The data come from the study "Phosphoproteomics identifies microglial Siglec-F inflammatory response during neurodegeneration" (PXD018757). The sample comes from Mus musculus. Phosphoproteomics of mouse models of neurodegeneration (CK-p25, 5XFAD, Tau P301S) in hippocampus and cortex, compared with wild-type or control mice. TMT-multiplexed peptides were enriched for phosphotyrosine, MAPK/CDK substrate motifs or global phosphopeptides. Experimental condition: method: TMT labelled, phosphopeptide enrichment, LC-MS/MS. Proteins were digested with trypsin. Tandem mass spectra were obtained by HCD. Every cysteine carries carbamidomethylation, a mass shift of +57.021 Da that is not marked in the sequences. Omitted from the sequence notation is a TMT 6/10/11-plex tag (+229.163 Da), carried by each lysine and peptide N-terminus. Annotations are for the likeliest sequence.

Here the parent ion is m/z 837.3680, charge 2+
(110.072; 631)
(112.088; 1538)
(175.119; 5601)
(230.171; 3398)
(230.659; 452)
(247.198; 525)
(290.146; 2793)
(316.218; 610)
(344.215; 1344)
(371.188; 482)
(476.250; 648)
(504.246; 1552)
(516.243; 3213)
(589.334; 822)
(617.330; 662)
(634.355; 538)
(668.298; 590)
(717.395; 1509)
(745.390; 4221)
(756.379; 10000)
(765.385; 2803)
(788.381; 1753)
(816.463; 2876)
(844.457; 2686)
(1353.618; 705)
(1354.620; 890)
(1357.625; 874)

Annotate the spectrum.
{"175.119": "y1", "290.146": "y2", "516.243": "y4", "344.215": "b1", "504.246": "b2", "617.330": "b3", "745.390": "b4", "844.457": "b5", "316.218": "a1", "476.250": "a2", "589.334": "a3", "717.395": "a4", "816.463": "a5", "788.381": "prec-H3PO4++", "112.088": "immonium R-NH3", "230.171": "cleaved tag"}

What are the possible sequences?
NCLQVM[Oxidation]S[Phospho]PEDR [secure]

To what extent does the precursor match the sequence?
The computed m/z is 837.3649; the error is therefore +3.7 ppm.

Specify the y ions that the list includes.
y1, y2 and y4.

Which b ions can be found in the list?
b1, b2, b3, b4 and b5.